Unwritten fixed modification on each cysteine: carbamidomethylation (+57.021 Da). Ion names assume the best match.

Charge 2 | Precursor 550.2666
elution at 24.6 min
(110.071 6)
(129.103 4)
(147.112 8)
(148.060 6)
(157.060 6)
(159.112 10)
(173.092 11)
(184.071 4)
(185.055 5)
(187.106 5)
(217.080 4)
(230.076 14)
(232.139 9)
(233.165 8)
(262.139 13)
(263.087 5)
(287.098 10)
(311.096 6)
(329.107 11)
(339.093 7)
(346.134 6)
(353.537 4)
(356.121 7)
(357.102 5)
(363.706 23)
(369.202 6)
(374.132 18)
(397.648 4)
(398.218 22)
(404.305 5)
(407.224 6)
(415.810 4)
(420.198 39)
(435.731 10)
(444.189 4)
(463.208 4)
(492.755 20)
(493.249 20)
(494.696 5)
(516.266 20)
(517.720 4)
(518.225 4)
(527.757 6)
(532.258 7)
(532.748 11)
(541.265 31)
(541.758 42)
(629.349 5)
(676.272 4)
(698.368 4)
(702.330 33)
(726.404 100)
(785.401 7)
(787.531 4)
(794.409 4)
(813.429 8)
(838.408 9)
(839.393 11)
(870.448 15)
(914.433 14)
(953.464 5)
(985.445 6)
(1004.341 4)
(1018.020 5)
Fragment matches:
110.07: imm H
230.08: b2
232.14: y2
287.10: b3
346.13: a4
356.12: b4-H2O
357.10: b4-NH3
363.71: y6++
369.20: y3
374.13: b4
398.22: y7-H2O++
407.22: y7++
435.73: y8++
463.21: b9++
492.76: y9++
516.27: y4
541.27: precursor-H2O++
541.76: precursor-NH3++
629.35: y5
726.40: y6
813.43: y7
870.45: y8
Top hit: DNGSPIFHGR - 99%
Modifications: none
Elemental formula: C47H70N16O15
Theoretical neutral mass: 1098.5207 Da
Matched intensity: 53%
Observed mass: 1098.519 Da

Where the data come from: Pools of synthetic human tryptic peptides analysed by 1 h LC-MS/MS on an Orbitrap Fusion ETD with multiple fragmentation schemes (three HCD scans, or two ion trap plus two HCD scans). Fragmented using HCD. Origin: chemical peptide synthesis.